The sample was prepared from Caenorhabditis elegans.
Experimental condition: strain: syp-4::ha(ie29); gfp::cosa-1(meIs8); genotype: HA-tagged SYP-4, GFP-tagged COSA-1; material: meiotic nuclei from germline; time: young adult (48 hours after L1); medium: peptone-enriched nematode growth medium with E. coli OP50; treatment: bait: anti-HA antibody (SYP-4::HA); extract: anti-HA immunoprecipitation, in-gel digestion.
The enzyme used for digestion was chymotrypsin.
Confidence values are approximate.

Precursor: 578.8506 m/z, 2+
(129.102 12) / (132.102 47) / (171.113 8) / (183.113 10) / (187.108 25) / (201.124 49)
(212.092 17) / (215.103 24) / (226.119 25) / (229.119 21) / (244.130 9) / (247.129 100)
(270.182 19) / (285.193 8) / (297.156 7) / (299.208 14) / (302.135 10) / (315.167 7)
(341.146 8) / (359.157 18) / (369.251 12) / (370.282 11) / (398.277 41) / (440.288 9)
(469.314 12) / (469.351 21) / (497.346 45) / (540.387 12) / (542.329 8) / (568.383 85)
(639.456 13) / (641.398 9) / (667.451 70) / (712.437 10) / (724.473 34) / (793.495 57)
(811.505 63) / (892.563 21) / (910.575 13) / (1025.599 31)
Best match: KGIVVAVGSVDL (confidence 99%)
Calculated monoisotopic mass: 1155.6863 Da | Error: +0.3 ppm | Explained intensity: 84% | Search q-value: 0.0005 | Source protein: Uncharacterized protein F10E9.4 (F10E9.4, P34398) | Location: 117-128 | Neutral mass: 1155.687 Da | Order not fixed by the main ion series: K1-I3
Ion assignments:
y1	132.102
int. GI	171.113
int. SV	187.108
int. VD	215.103
int. VGS-18	226.119
y2-18	229.119
int. VGS	244.130
y2	247.129
int. GIV	270.182
b3	299.208
int. SVD	302.135
int. AVGS	315.167
int. GSVD	359.157
int. GIVV	369.251
a4	370.282
b4	398.277
a5	469.351
b5	497.346
a6	540.387
b6	568.383
a7	639.456
b7	667.451
b8	724.473
b9-18	793.495
b9	811.505
b10-18	892.563
b10	910.575
b11	1025.599